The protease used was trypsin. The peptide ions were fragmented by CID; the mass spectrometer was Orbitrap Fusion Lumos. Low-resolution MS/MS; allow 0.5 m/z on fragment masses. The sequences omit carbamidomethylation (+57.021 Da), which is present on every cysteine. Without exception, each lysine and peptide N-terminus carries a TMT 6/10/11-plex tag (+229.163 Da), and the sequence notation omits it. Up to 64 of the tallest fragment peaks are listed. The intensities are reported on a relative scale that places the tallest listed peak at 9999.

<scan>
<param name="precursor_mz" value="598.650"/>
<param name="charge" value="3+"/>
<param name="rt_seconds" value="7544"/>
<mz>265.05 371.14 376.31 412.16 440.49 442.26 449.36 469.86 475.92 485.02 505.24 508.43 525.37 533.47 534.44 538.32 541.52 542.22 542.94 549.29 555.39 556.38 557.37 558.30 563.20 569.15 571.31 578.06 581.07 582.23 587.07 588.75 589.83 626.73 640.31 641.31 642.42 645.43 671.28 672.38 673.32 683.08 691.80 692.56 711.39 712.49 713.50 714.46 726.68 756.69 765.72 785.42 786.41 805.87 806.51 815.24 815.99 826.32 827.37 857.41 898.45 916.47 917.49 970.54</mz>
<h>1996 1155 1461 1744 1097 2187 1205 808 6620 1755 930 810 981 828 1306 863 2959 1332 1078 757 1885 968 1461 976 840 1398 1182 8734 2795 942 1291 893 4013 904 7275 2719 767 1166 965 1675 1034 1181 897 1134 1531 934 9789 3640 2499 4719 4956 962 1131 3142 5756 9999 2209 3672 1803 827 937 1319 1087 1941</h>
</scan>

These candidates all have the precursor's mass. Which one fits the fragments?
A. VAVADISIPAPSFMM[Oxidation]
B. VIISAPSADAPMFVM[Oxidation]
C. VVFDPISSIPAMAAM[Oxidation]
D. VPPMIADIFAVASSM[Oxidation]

The answer is B, VIISAPSADAPMFVM[Oxidation]. Matched b and y ion counts: 0 for A, 10 for B, 0 for C and 1 for D.

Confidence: 99%
What each peak is: {"815.24": "b14(2+)", "713.50": "b5", "578.06": "b10(2+)", "640.31": "y5", "475.92": "b8-H2O(2+)", "765.72": "b13(2+)", "826.32": "y7", "714.46": "b5 13C", "805.87": "b14-H2O(2+)", "641.31": "y5 13C", "442.26": "b2", "265.05": "y2", "555.39": "b3", "827.37": "y7 13C", "485.02": "b8(2+)", "412.16": "y3", "711.39": "y6", "542.22": "b9(2+)", "449.36": "b7(2+)", "691.80": "b12(2+)", "533.47": "b9-H2O(2+)", "642.42": "b4"}